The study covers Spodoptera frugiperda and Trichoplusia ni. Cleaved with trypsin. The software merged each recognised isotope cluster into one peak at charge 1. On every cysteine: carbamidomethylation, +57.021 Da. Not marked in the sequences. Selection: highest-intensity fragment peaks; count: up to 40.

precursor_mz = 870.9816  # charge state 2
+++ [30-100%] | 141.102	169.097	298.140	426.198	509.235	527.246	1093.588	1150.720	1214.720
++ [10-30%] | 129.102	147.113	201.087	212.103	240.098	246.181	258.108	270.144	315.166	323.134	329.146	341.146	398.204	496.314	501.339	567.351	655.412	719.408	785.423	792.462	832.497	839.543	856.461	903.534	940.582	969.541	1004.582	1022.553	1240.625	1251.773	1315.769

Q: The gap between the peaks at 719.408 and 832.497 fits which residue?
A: The two peaks differ by 113.089; this matches leucine or isoleucine (L/I), residue mass 113.084.

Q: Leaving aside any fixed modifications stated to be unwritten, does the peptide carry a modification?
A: Yes, this peptide carries oxidation on M12.

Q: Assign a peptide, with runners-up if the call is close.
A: PAEQTPLTALAM(+15.99)AALVK
Certainty: very strong, 99%

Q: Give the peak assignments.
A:
ion	m/z
y(1)	147.113
y(2)	246.181
y(5)	501.339
y(7)	719.408
y(8)	832.497
y(9)	903.534
y(10)	1004.582
y(12)	1214.720
y(13)	1315.769
b(2)	169.097
b(3)	298.140
b(4)	426.198
b(5)	527.246
b(10)	1022.553
b(11)	1093.588
b(12)	1240.625
y(1)-H2O	129.102
y(7)-CH4SO	655.412
y(10)-CH4SO	940.582
y(12)-CH4SO	1150.720
y(13)-CH4SO	1251.773
b(5)-H2O	509.235
a(2)	141.102
a(3)	270.144
a(4)	398.204
int(AE)	201.087
int(EQ-H2O)	240.098
int(EQ)	258.108
int(AEQ)	329.146
int(PLTAL)	496.314
int(PLTALA)	567.351

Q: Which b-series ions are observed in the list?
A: b2, b3, b4, b5, b10, b11 and b12.